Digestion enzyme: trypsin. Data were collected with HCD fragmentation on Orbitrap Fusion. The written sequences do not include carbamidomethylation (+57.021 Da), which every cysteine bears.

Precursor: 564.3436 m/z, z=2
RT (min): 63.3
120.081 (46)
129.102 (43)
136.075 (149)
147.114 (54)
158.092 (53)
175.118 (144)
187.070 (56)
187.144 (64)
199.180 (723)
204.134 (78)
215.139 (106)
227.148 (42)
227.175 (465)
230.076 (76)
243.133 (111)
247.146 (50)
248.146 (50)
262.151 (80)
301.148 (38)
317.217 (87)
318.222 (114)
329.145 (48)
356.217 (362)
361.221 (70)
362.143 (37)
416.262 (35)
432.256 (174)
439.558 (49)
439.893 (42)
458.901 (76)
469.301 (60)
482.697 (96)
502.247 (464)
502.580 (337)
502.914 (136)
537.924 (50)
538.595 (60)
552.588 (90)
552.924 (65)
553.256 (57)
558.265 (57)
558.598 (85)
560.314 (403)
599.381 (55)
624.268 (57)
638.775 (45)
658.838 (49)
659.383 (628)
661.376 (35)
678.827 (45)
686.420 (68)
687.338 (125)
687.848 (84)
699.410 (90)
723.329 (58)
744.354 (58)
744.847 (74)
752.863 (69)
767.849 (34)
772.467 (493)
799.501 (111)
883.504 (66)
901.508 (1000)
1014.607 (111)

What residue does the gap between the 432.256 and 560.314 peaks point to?
The match is glutamine (Q): gap 128.058, residue mass 128.059.

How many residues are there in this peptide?
10 residues long.

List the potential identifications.
LLEIVQAVSR - near certain

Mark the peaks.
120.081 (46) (?)
129.102 (43) (?)
136.075 (149) (?)
147.114 (54) (?)
158.092 (53) (y1-17)
175.118 (144) (y1)
187.070 (56) (?)
187.144 (64) (?)
199.180 (723) (a2)
204.134 (78) (?)
215.139 (106) (internal LE-28)
227.148 (42) (?)
227.175 (465) (b2)
230.076 (76) (?)
243.133 (111) (internal LE)
247.146 (50) (?)
248.146 (50) (?)
262.151 (80) (y2)
301.148 (38) (?)
317.217 (87) (?)
318.222 (114) (?)
329.145 (48) (?)
356.217 (362) (b3)
361.221 (70) (y3)
362.143 (37) (?)
416.262 (35) (?)
432.256 (174) (y4)
439.558 (49) (?)
439.893 (42) (?)
458.901 (76) (?)
469.301 (60) (b4)
482.697 (96) (?)
502.247 (464) (?)
502.580 (337) (?)
502.914 (136) (?)
537.924 (50) (?)
538.595 (60) (?)
552.588 (90) (?)
552.924 (65) (?)
553.256 (57) (?)
558.265 (57) (?)
558.598 (85) (?)
560.314 (403) (y5)
599.381 (55) (?)
624.268 (57) (?)
638.775 (45) (?)
658.838 (49) (?)
659.383 (628) (y6)
661.376 (35) (?)
678.827 (45) (?)
686.420 (68) (?)
687.338 (125) (?)
687.848 (84) (?)
699.410 (90) (?)
723.329 (58) (?)
744.354 (58) (?)
744.847 (74) (?)
752.863 (69) (?)
767.849 (34) (?)
772.467 (493) (y7)
799.501 (111) (?)
883.504 (66) (y8-18)
901.508 (1000) (y8)
1014.607 (111) (?)

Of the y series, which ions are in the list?
y1, y2, y3, y4, y5, y6, y7 and y8.

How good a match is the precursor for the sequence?
The calculated m/z is 564.3428, so the error is +1.5 ppm.

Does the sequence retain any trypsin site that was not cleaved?
None were missed.

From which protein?
Laminin subunit alpha-5 (Lama5, F1MAN8), residues 2279 to 2288.